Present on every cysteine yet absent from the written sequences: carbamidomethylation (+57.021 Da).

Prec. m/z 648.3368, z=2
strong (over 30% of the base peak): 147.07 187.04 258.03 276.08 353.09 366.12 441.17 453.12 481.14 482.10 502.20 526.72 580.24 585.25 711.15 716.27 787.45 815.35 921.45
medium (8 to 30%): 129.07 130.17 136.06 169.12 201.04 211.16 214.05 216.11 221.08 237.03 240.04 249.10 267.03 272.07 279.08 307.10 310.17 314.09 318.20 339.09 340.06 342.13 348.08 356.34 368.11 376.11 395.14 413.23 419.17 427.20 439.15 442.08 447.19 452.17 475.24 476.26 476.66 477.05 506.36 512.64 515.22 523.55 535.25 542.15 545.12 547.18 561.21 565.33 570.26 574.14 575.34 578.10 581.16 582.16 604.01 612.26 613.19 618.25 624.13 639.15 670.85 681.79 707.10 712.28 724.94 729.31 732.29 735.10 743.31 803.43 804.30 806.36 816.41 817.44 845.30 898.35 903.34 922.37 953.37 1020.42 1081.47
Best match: DVEHVMPLVEK (prob. 0.99)
Mods: none
Elemental formula: C57H94N14O18S
Calculated mass: 1294.6591 Da
Bonds covered: 8 of 10
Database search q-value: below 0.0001
Protein: Inorganic pyrophosphatase (ppa, Q115M1)
Species: Trichodesmium erythraeum
Order not fixed by the main ion series: D1-V2, P7-L8
Fragment matches: 129.07 = y1-H2O; 147.07 = y1; 187.04 = a2; 258.03 = y2-H2O; 276.08 = y2; 453.12 = a4; 476.66 = y8 2+; 481.14 = b4; 580.24 = b5; 581.16 = b5 isotope; 585.25 = y5; 711.15 = b6; 712.28 = b6 isotope; 716.27 = y6; 815.35 = y7; 816.41 = y7 isotope; 903.34 = b8-H2O; 921.45 = b8; 922.37 = b8 isotope; 1020.42 = b9; 1081.47 = y9

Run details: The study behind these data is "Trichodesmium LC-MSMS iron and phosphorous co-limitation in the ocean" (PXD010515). The biological source of the sample is Trichodesmium erythraeum IMS101. Protease for the digest: trypsin. These spectra were measured on Orbitrap Fusion. Low-resolution MS/MS; allow 0.5 m/z on fragment masses.